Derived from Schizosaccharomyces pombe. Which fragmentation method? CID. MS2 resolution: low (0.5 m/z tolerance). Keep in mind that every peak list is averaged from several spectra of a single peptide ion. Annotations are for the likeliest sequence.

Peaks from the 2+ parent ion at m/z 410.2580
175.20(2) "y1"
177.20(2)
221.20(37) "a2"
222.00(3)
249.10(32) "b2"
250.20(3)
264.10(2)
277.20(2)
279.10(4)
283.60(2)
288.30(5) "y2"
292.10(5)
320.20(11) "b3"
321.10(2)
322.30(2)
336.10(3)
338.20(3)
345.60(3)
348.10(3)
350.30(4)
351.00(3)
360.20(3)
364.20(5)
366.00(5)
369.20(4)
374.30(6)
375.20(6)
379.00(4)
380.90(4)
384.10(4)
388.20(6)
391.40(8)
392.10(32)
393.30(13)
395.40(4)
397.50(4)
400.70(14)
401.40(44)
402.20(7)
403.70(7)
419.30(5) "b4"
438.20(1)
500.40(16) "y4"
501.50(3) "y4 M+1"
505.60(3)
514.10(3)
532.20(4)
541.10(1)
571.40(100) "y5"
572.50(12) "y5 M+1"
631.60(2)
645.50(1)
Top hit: TFAVLLR - 99%
Calculated mass: 818.5014 Da; Explained intensity: 48%; Bonds covered: 5 of 6; Protein's organism: Schizosaccharomyces pombe; Residues the ladder does not order: T1-F2